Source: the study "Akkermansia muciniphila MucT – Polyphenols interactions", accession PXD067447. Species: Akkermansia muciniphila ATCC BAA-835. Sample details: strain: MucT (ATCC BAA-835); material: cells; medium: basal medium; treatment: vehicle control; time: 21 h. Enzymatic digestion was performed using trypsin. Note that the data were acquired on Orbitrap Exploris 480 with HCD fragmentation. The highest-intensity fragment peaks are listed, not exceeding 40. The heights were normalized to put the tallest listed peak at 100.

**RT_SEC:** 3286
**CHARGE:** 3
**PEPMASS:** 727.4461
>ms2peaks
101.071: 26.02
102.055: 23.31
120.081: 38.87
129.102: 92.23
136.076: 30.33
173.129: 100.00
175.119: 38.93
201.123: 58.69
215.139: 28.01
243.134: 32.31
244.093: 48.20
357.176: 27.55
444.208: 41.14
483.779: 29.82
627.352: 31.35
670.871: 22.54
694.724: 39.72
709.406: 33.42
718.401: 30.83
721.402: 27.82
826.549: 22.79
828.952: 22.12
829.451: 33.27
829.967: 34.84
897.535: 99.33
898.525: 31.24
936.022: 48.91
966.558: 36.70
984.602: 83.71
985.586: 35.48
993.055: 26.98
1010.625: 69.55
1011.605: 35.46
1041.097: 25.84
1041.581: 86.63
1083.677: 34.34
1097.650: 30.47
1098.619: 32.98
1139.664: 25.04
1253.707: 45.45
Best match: KAMSLPVIGSIVGTVGGVLLIR (good)
Monoisotopic mass: 2179.3126 Da; Matched intensity: 27%; Bond coverage: 6 of 21; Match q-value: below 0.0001; Protein: Uncharacterized protein (Amuc_0164, B2ULW4); Location: 34-55; Species: Akkermansia muciniphila
Marked peaks: y1+ at 175.119; b10-H2O++ at 483.779; b7-H2O+ at 709.406; y8+ at 826.549; b9+ at 897.535; b10-H2O+ at 966.558; y10+ at 984.602; y11+ at 1083.677; b11+ at 1097.650; b13+ at 1253.707